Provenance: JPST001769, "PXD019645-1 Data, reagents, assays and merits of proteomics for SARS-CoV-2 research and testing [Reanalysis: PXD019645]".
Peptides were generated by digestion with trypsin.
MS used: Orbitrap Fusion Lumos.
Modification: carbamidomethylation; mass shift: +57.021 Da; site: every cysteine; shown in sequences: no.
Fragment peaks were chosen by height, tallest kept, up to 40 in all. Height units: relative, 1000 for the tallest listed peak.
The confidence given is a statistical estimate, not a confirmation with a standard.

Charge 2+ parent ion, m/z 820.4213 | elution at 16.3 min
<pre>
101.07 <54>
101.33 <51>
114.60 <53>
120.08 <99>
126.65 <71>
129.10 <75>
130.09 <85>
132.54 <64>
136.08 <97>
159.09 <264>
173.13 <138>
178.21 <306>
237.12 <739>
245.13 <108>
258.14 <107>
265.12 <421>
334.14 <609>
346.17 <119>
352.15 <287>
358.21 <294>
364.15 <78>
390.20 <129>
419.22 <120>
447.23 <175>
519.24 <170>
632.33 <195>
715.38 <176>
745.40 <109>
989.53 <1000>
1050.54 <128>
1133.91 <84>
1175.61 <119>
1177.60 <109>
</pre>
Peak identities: 390.20 [y3]; 519.24 [y4]; 632.33 [y5]; 745.40 [y6]; 989.53 [y8]; 1175.61 [y9]; 265.12 [b2]; 352.15 [b3]; 129.10 [y1-H2O]; 130.09 [y1-NH3]; 258.14 [y2-NH3]; 334.14 [b3-H2O]; 447.23 [b4-H2O]; 237.12 [a2]; 245.13 [int. PF]; 358.21 [int. PFL]; 101.07 [imm(Q)]; 120.08 [imm(F)]; 136.08 [imm(Y)]; 159.09 [imm(W)]
Best match: TYSLWPFLLEDQK (99%)
Mods: none; Monoisotopic mass: 1638.8294 Da; Precursor error: -0.8 ppm; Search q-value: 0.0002